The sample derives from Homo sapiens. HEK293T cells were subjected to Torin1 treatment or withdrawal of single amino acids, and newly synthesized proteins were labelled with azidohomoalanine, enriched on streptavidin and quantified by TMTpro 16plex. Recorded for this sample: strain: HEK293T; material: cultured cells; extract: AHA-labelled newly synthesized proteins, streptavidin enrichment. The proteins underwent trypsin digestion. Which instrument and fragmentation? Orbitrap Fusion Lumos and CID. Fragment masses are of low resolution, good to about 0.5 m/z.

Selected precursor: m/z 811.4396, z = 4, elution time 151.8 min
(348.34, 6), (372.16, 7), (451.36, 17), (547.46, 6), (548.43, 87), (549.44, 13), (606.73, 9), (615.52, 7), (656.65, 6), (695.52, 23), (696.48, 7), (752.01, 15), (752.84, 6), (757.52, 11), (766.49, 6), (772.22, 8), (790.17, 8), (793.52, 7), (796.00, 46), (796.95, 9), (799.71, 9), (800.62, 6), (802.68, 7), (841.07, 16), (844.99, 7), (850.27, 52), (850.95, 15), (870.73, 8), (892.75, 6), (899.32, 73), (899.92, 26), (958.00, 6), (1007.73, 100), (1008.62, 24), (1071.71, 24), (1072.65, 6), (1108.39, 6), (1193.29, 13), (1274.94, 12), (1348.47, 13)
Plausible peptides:
  (tmtpro)-AIANLYGPLMALNHMVQQDYFPK(tmtpro), high
Modified residues: a TMTpro tag on the N-terminus and a TMTpro tag on K23
Molecular formula: C137[13C]14H234N32[15N]4O38S2
Calculated mass: 3241.7277 Da
Bonds covered: 8 of 22
Protein match: Ran GTPase-activating protein 1 (RANGAP1, P46060)
Position in protein: 531-553
Species: Homo sapiens
Order not shown by the fragments: A1-H14, Q18-D19
Peak labels:
451.36 → y1
548.43 → y2
549.44 → y2 iso1
615.52 → y7++
695.52 → y3
696.48 → y3 iso1
892.75 → b14++
958.00 → b15++
1007.73 → b16++ or b7
1071.71 → b17++
1193.29 → b19++
1274.94 → b20++
1348.47 → b21++